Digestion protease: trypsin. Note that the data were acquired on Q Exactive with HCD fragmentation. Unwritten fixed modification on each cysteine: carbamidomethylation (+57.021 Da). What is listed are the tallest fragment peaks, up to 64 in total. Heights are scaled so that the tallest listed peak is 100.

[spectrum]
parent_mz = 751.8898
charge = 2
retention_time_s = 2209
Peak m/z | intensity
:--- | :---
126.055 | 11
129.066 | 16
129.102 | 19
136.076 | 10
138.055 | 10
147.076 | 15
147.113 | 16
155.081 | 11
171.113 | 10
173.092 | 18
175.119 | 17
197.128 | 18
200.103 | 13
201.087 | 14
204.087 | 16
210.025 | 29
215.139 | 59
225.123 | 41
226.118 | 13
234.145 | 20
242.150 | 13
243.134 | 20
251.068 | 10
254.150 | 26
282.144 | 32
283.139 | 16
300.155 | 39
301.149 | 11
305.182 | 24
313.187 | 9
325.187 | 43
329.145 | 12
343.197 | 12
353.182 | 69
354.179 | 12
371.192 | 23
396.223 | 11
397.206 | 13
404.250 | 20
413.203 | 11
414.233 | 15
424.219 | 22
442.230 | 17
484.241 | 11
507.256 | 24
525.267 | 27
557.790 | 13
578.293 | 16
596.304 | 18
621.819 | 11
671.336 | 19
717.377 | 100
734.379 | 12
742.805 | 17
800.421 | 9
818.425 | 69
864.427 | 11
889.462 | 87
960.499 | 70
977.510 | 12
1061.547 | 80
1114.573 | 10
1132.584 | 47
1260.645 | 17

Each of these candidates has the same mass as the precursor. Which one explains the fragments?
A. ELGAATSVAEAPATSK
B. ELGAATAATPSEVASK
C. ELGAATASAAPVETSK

Answer B: ELGAATAATPSEVASK. Count the b and y ions that match: 11 for A, 15 for B and 11 for C.

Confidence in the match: very strong
Peak annotations:
- 129.066: int(GA)
- 129.102: y1-H2O
- 147.113: y1
- 155.081: int(AT-H2O)
- 171.113: int(LG)
- 173.092: int(AT)
- 200.103: int(GAA)
- 215.139: a2
- 225.123: b2-H2O
- 234.145: y2
- 242.150: int(LGA)
- 243.134: b2
- 282.144: b3-H2O
- 300.155: b3
- 301.149: int(GAAT)
- 305.182: y3
- 313.187: int(LGAA)
- 343.197: a4
- 353.182: b4-H2O
- 371.192: b4
- 404.250: y4
- 413.203: int(PSEV)
- 414.233: a5
- 424.219: b5-H2O
- 442.230: b5
- 484.241: int(PSEVA)
- 525.267: b6-H2O
- 557.790: y12-H2O(2+)
- 596.304: b7-H2O
- 621.819: y14-H2O(2+)
- 717.377: y7
- 800.421: y8-H2O
- 818.425: y8
- 889.462: y9
- 960.499: y10
- 1061.547: y11
- 1114.573: y12-H2O
- 1132.584: y12
- 1260.645: y14